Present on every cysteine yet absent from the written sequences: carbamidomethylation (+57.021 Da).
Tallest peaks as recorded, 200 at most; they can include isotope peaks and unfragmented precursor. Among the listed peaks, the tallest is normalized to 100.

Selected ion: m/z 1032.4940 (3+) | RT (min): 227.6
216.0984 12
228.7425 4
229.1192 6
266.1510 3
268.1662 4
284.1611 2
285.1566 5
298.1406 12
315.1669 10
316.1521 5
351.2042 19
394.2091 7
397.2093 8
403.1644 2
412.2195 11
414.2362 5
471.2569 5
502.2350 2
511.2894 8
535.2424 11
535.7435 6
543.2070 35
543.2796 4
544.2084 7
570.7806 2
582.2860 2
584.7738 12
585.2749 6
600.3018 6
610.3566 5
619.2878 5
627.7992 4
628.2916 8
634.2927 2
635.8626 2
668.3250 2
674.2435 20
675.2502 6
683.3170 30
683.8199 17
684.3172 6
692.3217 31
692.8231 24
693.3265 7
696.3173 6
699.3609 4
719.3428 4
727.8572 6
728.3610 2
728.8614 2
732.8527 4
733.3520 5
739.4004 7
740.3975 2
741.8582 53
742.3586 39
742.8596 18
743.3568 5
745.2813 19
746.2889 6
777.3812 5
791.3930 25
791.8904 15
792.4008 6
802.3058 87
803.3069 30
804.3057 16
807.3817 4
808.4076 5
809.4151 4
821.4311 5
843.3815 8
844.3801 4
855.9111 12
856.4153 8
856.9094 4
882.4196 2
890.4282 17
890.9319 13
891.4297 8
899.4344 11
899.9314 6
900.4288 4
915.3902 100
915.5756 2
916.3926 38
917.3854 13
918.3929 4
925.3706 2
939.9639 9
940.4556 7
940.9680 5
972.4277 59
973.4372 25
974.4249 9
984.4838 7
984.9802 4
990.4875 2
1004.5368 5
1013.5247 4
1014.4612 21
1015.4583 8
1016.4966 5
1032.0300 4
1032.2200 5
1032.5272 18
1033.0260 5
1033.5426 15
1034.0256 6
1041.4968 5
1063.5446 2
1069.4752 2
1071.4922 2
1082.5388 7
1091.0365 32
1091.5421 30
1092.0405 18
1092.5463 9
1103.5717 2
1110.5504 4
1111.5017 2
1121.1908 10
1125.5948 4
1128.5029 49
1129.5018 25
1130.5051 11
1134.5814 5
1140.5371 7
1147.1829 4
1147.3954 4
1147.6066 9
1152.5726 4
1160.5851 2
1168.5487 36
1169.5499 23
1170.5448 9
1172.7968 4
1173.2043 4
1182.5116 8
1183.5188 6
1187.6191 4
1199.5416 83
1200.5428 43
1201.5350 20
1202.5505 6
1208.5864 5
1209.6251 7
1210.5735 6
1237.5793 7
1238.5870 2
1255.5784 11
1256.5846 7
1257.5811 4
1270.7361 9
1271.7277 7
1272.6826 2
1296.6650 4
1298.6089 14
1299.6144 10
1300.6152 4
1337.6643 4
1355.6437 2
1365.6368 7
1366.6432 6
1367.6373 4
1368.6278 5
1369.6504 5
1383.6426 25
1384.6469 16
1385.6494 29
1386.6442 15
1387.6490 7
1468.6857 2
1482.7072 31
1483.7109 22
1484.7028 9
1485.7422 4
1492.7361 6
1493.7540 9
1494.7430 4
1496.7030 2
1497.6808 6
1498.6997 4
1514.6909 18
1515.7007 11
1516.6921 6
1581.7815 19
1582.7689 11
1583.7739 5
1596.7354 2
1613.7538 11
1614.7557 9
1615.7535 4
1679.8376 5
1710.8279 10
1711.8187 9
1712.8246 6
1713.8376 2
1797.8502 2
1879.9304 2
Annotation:
351.20	y(3)
915.39	y(8)
1014.46	y(9)
1128.50	y(10)
1199.54	y(11)
1298.61	y(12)
1385.65	y(13)
1514.69	y(14)
1613.75	y(15)
807.38	y(15) 2+
403.16	b(4)
502.24	b(5)
696.32	b(7)
843.38	b(8)
972.43	b(9)
1069.48	b(10)
535.24	b(10) 2+
1168.55	b(11)
584.77	b(11) 2+
1255.58	b(12)
628.29	b(12) 2+
1383.64	b(13)
692.32	b(13) 2+
1482.71	b(14)
741.86	b(14) 2+
1581.78	b(15)
791.39	b(15) 2+
1710.83	b(16)
855.91	b(16) 2+
1797.85	b(17)
899.43	b(17) 2+
984.48	b(19) 2+
1041.50	b(20) 2+
1091.04	b(21) 2+
1111.50	y(10)-NH3
1182.51	y(11)-NH3
1368.63	y(13)-NH3
1496.70	y(14)-H2O
1497.68	y(14)-NH3
1596.74	y(15)-NH3
1237.58	b(12)-H2O
619.29	b(12)-H2O 2+
1365.64	b(13)-H2O
683.32	b(13)-H2O 2+
732.85	b(14)-H2O 2+
733.35	b(14)-NH3 2+
890.43	b(17)-H2O 2+
939.96	b(18)-H2O 2+
1082.54	b(21)-NH3 2+
1355.64	a(13)
216.10	internal-SQ
229.12	internal-EV
266.15	internal-PVS-H2O
284.16	internal-PVS
285.16	internal-VAN
298.14	internal-VES-H2O
315.17	internal-VSQ
316.15	internal-VES
412.22	internal-PVSQ
414.24	internal-VSQV
511.29	internal-PVSQV
610.36	internal-PVSQVV
535.74	b(10) 2+ 13C
585.27	b(11) 2+ 13C
683.82	b(13)-H2O 2+ 13C
684.32	b(13)-H2O 2+ 13C2
692.82	b(13) 2+ 13C
693.33	b(13) 2+ 13C2
742.36	b(14) 2+ 13C
742.86	b(14) 2+ 13C2
743.36	b(14) 2+ 13C3
791.89	b(15) 2+ 13C
844.38	b(8) 13C
856.42	b(16) 2+ 13C
856.91	b(16) 2+ 13C2
890.93	b(17)-H2O 2+ 13C
891.43	b(17)-H2O 2+ 13C2
899.93	b(17) 2+ 13C
900.43	b(17) 2+ 13C2
916.39	y(8) 13C
973.44	b(9) 13C
984.98	b(19) 2+ 13C
1015.46	y(9) 13C
1091.54	b(21) 2+ 13C
1092.04	b(21) 2+ 13C2
1092.55	b(21) 2+ 13C3
1129.50	y(10) 13C
1130.51	y(10) 13C2
1169.55	b(11) 13C
1170.54	b(11) 13C2
1183.52	y(11)-NH3 13C
1200.54	y(11) 13C
1238.59	b(12)-H2O 13C
1256.58	b(12) 13C
1257.58	b(12) 13C2
1299.61	y(12) 13C
1300.62	y(12) 13C2
1366.64	b(13)-H2O 13C
1367.64	b(13)-H2O 13C2
1384.65	b(13) 13C
1386.64	y(13) 13C
1387.65	y(13) 13C2
1483.71	b(14) 13C
1484.70	b(14) 13C2
1515.70	y(14) 13C
1516.69	y(14) 13C2
1614.76	y(15) 13C
1615.75	y(15) 13C2
1711.82	b(16) 13C
1712.82	b(16) 13C2
1713.84	b(16) 13C3
Suggested sequence: AMAEVGHFEPVSQVVESVANVIGAM(+31.99)CFGK
P(correct): 85%
Alternative assignments: none
Molecular formula: C134H211N35O43S3
Calculated mass: 3094.4562 Da
Precursor mass error: +1.3 ppm
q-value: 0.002
Protein match: Cytochrome P450 1A2 (Cyp1a2, P00186)
Protein positions: 178-206
Order not shown by the fragments: A1-E4, G6-H7, I22-C26, F27-K29

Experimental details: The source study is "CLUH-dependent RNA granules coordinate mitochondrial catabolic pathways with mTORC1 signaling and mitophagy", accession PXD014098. organism=Mus musculus. The sample: material: primary hepatocytes; genotype: liver-specific Cluh knockout. Proteolytic enzyme: trypsin. Spectra from Q Exactive, fragmentation method HCD.